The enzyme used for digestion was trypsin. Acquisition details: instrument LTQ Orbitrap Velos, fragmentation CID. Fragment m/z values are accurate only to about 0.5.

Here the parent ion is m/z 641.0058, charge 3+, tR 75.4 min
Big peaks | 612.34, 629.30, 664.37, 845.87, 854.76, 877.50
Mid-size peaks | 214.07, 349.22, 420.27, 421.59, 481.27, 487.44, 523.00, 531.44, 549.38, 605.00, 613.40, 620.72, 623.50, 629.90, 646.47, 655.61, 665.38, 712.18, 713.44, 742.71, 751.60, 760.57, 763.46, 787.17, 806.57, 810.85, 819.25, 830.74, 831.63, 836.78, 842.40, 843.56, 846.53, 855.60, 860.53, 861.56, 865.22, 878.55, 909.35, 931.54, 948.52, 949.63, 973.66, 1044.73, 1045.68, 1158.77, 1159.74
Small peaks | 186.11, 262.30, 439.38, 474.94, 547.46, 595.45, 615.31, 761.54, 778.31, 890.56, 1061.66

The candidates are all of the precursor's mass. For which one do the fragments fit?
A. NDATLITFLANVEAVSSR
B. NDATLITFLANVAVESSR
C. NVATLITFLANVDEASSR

Choice C, NVATLITFLANVDEASSR.

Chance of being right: 0.99
Peak annotations:
262.30: y2+ +SR
349.22: y3+ +S
420.27: y4+ +A
549.38: y5+ +E
664.37: y6+ +D
763.46: y7+ +V
877.50: y8+ +N
439.38: y8++
948.52: y9+ +A
474.94: y9++
1061.66: y10+ +L
531.44: y10++
605.00: y11++ +F
655.61: y12++ +T
712.18: y13++ +I
819.25: y15++ +TL
854.76: y16++ +A
214.07: b2+ +NV
612.34: b6+
713.44: b7+ +T
860.53: b8+ +F
973.66: b9+ +L
487.44: b9++
1044.73: b10+ +A
523.00: b10++
1158.77: b11+ +N
629.30: b12++ +V
751.60: b14++ +DE
787.17: b15++ +A
830.74: b16++ +S
481.27: b5-H2O+
595.45: b6-NH3+
620.72: b12-H2O++
186.11: a2+
845.87: y16-H2O++ or y16-NH3++
613.40: b6+ isotope
665.38: y6+ isotope
861.56: b8+ isotope
878.55: y8+ isotope
949.63: y9+ isotope
1045.68: b10+ isotope
1159.74: b11+ isotope